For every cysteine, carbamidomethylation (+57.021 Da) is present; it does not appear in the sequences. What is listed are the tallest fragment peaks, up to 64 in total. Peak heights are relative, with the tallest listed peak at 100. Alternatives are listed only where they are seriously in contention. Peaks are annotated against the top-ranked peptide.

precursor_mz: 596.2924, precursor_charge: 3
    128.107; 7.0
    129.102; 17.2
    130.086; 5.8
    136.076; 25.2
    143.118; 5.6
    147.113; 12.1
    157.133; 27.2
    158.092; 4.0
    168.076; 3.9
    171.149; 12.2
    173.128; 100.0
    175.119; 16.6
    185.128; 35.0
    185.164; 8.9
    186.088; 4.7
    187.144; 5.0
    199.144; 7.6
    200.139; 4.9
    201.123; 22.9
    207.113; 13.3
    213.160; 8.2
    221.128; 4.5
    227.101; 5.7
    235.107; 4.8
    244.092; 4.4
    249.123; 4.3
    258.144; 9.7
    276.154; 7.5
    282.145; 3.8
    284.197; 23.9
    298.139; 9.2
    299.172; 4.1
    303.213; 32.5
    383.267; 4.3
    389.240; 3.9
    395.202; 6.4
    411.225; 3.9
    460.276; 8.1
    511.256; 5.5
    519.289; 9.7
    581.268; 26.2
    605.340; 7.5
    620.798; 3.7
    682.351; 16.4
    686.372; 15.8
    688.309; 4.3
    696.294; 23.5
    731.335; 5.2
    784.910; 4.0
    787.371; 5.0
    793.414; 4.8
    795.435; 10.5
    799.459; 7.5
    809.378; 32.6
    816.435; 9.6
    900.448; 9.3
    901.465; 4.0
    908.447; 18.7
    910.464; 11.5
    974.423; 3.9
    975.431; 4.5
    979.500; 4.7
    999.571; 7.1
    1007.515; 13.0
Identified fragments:
136.08	Y immonium
158.09	a2
168.08	b2-H2O
175.12	y1
186.09	b2
282.15	b3-NH3
299.17	b3
303.21	y2
511.26	y8-NH3++
519.29	y4
620.80	y10++
682.35	y5
731.34	b7-H2O
795.44	y6
910.46	y7
974.42	b9-H2O
975.43	b9-H2O 13C
Peptide: QGLFTSDQDLYTDKR
Confidence: 0.99
Alternatives: none
Modified residues: none
Precursor error: +1.1 ppm
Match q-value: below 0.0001
Protein match: Peroxidase (LOC100775837, I1NH45)
Protein positions: 274-288
Organism: Glycine max
Order not fixed by the main ion series: Q1-G2, F4-T5, S6-Q8, T12-D13
Further peaks fit a co-eluting peptide: TVAYTNHTVLPEALEK (3+), giving y1 147.11, b2 201.12, y2 276.15, y3 389.24, y4 460.28, y6 686.37, b7 787.37, y7 799.46, y9 999.57

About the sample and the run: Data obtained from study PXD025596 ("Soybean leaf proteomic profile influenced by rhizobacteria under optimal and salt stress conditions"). Sample origin: Glycine max. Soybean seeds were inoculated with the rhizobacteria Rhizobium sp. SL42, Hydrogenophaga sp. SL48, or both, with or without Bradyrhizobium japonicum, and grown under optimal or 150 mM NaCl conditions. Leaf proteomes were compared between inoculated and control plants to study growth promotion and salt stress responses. Conditions of this sample: material: leaf; setting: growth chamber, vermiculite; time: 28 days after planting. The digesting enzyme was trypsin. Instrument | Q Exactive HF.